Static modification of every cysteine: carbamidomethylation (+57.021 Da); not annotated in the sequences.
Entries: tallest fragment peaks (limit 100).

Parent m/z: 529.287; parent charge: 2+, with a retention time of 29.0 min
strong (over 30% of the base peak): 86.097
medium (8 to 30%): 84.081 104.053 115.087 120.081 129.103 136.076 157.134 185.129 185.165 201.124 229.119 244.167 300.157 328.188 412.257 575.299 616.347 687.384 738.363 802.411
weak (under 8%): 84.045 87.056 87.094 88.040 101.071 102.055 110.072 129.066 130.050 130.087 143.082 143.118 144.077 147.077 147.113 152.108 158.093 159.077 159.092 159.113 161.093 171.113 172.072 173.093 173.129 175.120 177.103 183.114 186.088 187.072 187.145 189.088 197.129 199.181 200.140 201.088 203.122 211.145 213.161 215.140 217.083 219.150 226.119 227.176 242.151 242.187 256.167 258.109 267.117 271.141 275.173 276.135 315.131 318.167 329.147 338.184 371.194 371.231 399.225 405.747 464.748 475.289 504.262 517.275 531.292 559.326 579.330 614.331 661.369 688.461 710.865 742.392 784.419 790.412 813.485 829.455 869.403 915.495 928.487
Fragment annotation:
- y1, 147.113
- y2, 244.167
- y4, 412.257
- y5, 559.326
- y6, 616.347
- y7, 687.384
- y8, 802.411
- y9, 915.495
- b2, 143.082
- b3, 256.167
- b4, 371.194
- y1-H2O, 129.103
- y1-NH3, 130.087
- a2, 115.087
- int. AGF, 276.135
- int. AID, 300.157
- immonium K-NH3, 84.081
- immonium L/I, 86.097
- immonium D, 88.040
- immonium F, 120.081
ID: AAIDAGFPAPK
Probability: 99%
Other contenders: none in contention
Mods: none
Elemental formula: C49H76N12O14
Intensity explained: 40%
Bonds covered: 8 of 10
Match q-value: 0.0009
Residues the ladder does not order: P8-A9

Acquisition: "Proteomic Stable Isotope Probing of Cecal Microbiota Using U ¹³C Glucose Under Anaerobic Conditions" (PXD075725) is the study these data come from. Conditions of this sample: organism: mouse cecal microbiota; treatment: 100% U-13C glucose labelling; medium: deoxygenated M9 medium with 0.3 g/L sodium thioglycolate; setting: anaerobic incubation. Protease used: trypsin. The measurements used Orbitrap Fusion Lumos as the mass spectrometer and HCD for fragmentation.